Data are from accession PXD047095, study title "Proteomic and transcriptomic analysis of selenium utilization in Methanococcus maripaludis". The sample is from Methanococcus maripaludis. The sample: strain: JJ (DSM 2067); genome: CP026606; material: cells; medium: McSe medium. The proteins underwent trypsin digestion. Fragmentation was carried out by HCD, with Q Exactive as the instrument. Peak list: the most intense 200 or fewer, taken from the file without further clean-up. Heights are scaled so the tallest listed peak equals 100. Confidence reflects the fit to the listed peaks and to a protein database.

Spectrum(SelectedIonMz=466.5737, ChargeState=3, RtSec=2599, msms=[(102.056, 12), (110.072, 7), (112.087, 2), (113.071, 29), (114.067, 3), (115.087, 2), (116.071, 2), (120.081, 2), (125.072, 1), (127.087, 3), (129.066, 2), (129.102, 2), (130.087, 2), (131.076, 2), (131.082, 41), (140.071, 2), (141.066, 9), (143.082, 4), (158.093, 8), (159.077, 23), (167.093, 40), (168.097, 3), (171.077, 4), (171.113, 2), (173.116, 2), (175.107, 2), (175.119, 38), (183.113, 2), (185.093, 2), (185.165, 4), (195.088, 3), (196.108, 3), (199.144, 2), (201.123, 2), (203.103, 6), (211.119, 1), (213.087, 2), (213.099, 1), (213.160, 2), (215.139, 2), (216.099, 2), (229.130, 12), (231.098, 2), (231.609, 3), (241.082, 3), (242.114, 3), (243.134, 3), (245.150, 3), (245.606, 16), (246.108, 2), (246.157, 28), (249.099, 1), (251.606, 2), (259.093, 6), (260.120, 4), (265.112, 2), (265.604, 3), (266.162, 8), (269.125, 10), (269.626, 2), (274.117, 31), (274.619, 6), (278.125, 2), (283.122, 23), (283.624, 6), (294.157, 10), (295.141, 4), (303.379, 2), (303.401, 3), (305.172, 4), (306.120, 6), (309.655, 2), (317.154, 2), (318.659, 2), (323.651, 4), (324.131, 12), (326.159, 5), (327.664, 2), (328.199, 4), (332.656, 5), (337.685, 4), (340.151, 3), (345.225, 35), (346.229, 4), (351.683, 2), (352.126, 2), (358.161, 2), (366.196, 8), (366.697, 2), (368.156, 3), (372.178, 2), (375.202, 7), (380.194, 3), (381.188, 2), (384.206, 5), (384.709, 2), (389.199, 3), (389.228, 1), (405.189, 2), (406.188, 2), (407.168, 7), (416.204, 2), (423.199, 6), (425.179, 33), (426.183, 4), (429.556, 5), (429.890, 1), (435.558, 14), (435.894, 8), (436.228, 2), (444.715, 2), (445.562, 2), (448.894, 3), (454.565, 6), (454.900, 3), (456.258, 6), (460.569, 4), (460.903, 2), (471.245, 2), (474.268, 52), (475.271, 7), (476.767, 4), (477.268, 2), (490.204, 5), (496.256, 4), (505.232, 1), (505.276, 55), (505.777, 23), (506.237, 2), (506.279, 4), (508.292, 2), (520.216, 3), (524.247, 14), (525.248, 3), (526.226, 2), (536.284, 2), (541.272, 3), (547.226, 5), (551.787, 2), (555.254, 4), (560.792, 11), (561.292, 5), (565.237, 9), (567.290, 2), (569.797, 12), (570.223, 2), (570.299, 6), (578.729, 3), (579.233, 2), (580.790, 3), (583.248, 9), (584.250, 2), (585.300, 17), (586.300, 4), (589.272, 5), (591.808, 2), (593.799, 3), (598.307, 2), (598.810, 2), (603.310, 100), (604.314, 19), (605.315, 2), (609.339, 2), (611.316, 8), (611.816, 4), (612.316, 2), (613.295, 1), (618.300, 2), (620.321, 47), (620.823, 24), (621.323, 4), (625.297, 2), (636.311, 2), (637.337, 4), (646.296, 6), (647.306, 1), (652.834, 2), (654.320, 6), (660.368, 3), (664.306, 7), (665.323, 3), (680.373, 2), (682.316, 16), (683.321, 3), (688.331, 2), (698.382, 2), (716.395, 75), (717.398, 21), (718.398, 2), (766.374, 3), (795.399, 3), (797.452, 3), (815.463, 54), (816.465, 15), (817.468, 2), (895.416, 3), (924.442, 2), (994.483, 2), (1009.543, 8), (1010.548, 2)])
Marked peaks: 102.056 immonium E, 110.072 immonium H, 112.087 immonium R-17, 131.082 a2, 141.066 b2-18, 158.093 y1-17, 159.077 b2, 171.113 internal VA, 173.116 y3^2, 175.107 internal TT-28, 175.119 y1, 185.093 internal TT-18, 185.165 internal VI-28, 203.103 internal TT, 213.087 internal TE-18, 213.160 internal VI, 215.139 internal IE-28, 229.130 y2-17, 231.098 internal TE, 241.082 internal EE-18, 242.114 b3-18, 243.134 internal IE, 246.157 y2, 259.093 internal EE, 266.162 internal H[+57.0215]V-28, 283.122 b5-18^2, 283.624 b5-18^2 M+1, 294.157 internal H[+57.0215]V, 306.120 internal EH[+57.0215]-18, 324.131 internal EH[+57.0215], 328.199 y3-17, 332.656 b6-18^2, 340.151 internal EEV-18, 345.225 y3, 346.229 y3 M+1, 358.161 internal EEV, 372.178 internal IEE, 389.199 b7-18^2, 405.189 internal EH[+57.0215]V-18, 407.168 internal TEH[+57.0215]-18, 423.199 internal EH[+57.0215]V, 425.179 internal TEH[+57.0215], 426.183 internal TEH[+57.0215] M+1, 456.258 y4-18, 460.569 p-18^3, 460.903 p-18^3 M+1, 471.245 internal VIEE, 474.268 y4, 475.271 y4 M+1, 505.276 y8^2, 505.777 y8^2 M+1, 506.279 y8^2 M+2, 524.247 internal TEH[+57.0215]V, 525.248 internal TEH[+57.0215]V M+1, 526.226 internal TTEH[+57.0215], 536.284 internal EH[+57.0215]VI, 555.254 a5, 560.792 y9-18^2, 561.292 y9-18^2 M+1, 565.237 b5-18, 569.797 y9^2, 570.299 y9^2 M+1, 583.248 b5, 584.250 b5 M+1, 585.300 y5-18, 586.300 y5-18 M+1, 603.310 y5, 604.314 y5 M+1, 605.315 y5 M+2, 611.316 y10-18^2, 611.816 y10-18^2 M+1, 612.316 y10-18^2 M+2, 620.321 y10^2, 620.823 y10^2 M+1, 621.323 y10^2 M+2, 654.320 a6, 664.306 b6-18, 682.316 b6, 683.321 b6 M+1, 698.382 y6-18, 716.395 y6, 717.398 y6 M+1, 718.398 y6 M+2, 795.399 b7, 797.452 y7-18, 815.463 y7, 816.465 y7 M+1, 817.468 y7 M+2, 924.442 b8, 1009.543 y8, 1010.548 y8 M+1
Proposed sequence: GTTEH[+57.0215]VIEEVAR [90%]
Elemental formula: C58H96N18O22; Monoisotopic mass: 1396.6947 Da; Explained intensity: 72%; Backbone bonds with an ion: 10 of 11; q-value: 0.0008; Residues whose order the peaks leave open: G1-T2